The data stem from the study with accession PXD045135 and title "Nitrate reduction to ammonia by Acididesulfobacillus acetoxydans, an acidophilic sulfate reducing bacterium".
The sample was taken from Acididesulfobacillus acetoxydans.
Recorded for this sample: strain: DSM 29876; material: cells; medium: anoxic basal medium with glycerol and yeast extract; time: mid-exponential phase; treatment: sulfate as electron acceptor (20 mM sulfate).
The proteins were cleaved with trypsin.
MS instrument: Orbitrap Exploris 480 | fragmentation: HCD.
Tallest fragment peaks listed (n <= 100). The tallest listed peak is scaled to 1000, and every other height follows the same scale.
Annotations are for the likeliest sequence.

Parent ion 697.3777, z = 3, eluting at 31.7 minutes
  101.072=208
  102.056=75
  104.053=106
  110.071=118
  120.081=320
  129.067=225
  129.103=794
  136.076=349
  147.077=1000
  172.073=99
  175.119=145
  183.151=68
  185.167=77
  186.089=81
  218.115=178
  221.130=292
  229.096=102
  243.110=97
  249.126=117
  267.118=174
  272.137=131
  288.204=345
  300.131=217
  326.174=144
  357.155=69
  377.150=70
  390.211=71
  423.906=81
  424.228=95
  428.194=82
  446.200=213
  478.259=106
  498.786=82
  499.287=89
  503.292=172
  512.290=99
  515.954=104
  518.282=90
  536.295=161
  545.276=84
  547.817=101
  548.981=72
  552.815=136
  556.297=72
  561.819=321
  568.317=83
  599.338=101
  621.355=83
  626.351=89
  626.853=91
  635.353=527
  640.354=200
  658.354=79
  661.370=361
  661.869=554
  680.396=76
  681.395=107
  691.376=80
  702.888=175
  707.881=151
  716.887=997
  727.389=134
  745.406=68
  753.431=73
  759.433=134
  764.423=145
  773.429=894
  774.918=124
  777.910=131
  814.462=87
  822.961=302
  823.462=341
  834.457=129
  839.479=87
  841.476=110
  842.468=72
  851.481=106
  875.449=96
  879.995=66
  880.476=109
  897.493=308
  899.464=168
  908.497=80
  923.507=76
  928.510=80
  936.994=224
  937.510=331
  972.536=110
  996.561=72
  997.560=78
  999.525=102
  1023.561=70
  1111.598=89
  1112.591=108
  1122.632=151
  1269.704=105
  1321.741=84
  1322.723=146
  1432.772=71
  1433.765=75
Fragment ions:
m/z 147.077: y2
m/z 716.887: b13^2
m/z 773.429: b14^2
m/z 635.353: b12^2
m/z 136.076: imm(Y)
m/z 823.462: b15^2+i
m/z 561.819: b11^2
m/z 120.081: imm(F)
m/z 822.961: b15^2
m/z 129.067: y2-18
m/z 936.994: b19^2
m/z 446.200: y7
m/z 218.115: y3
m/z 1122.632: b11
m/z 707.881: b13-18^2
m/z 764.423: b14-18^2
m/z 552.815: b11-18^2
m/z 972.536: b20^2
m/z 851.481: b16^2
m/z 1269.704: b12
m/z 229.096: GGGG internal
m/z 512.290: b10^2
m/z 172.073: GGG internal
m/z 243.110: GGGA internal
m/z 424.228: FYL internal
m/z 626.853: b12-17^2
m/z 626.351: b12-18^2
m/z 839.479: b8
m/z 814.462: b15-17^2
m/z 545.276: y8
m/z 186.089: GGA internal
m/z 908.497: b18^2
m/z 928.510: b19-17^2
m/z 691.376: precursor-18^3
m/z 658.354: y9
m/z 102.056: imm(E)
m/z 1433.765: b13+i
m/z 842.468: b16-18^2
m/z 1432.772: b13
m/z 1023.561: b10
m/z 879.995: b17^2
Putative peptide: RKPELGTGPSVFYLVGGGGAGA
Confidence: 0.99
Modified residues: none; Elemental formula: C94H148N26O28; Mass error: +7.5 ppm; Source protein: Hdr-like menaquinol oxidoreductase iron-sulfur subunit 1 (DEACI_0675, A0A8S0XAK9); Residues: 252-273